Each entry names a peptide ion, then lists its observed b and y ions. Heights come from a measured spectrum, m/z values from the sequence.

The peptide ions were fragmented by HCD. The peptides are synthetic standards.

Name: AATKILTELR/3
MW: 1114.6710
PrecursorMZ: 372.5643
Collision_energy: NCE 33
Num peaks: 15
143.081 190 b2
175.119 390 y1
244.129 20 b3
259.650 10 y4(2+)
288.203 659 y2
372.224 50 b4
417.246 310 y3
436.782 70 y7(2+)
485.308 120 b5
487.306 40 y8(2+)
518.293 679 y4
598.392 30 b6
631.377 929 y5
744.461 999 y6
872.556 100 y7

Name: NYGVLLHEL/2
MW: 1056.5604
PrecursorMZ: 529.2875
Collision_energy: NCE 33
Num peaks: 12
132.102 70 y1
261.145 30 y2
278.114 470 b2
335.135 290 b3
362.224 20 y6(2+)
398.203 999 y3
434.203 30 b4
511.287 330 y4
624.372 370 y5
723.440 130 y6
780.461 659 y7
943.525 40 y8

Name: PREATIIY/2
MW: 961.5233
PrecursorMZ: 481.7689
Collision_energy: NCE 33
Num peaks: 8
182.081 390 y1
254.161 30 b2
278.148 20 b5(2+)
295.165 90 y2
454.241 20 b4
555.289 310 b5
668.373 999 b6
781.457 280 b7

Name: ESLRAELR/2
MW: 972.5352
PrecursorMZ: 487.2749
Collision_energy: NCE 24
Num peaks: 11
175.119 170 y1
217.082 10 b2
288.203 999 y2
379.238 20 y6(2+)
417.246 30 y3
422.754 360 y7(2+)
486.267 30 b4
488.283 100 y4
557.304 20 b5
686.347 859 b6
799.431 120 b7